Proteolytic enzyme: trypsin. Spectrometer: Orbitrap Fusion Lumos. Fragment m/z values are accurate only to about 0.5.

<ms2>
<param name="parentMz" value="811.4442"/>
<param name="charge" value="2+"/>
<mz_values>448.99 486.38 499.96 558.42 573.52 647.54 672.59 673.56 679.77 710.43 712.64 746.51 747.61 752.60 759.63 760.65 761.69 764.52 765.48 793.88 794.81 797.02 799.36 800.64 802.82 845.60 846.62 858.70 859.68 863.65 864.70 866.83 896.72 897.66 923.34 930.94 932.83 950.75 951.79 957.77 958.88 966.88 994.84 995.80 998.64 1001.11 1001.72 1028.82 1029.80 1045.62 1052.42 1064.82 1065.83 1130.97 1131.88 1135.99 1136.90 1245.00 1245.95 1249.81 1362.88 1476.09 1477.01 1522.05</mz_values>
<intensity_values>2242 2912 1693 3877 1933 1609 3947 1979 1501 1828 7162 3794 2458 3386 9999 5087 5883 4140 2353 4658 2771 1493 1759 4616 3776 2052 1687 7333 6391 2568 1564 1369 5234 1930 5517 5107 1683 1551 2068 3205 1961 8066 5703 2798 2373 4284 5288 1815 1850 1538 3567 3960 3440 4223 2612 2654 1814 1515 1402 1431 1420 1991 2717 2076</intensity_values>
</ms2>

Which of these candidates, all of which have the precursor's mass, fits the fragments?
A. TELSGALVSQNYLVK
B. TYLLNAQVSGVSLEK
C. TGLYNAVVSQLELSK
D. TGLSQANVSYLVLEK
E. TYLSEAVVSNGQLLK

E fits best.

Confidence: 99%
Ion assignments:
- y5, 558.42
- b6-18, 647.54
- y6, 672.59
- y6 M+1, 673.56
- y13^2, 679.77
- b7-18, 746.51
- y7, 759.63
- y7 M+1, 760.65
- b7, 764.52
- b7 M+1, 765.48
- precursor-18^2, 802.82
- b8-18, 845.60
- y8, 858.70
- b8, 863.65
- b8 M+1, 864.70
- b9, 950.75
- y9, 957.77
- y9 M+1, 958.88
- y10, 1028.82
- b10, 1064.82
- b12, 1249.81
- b13, 1362.88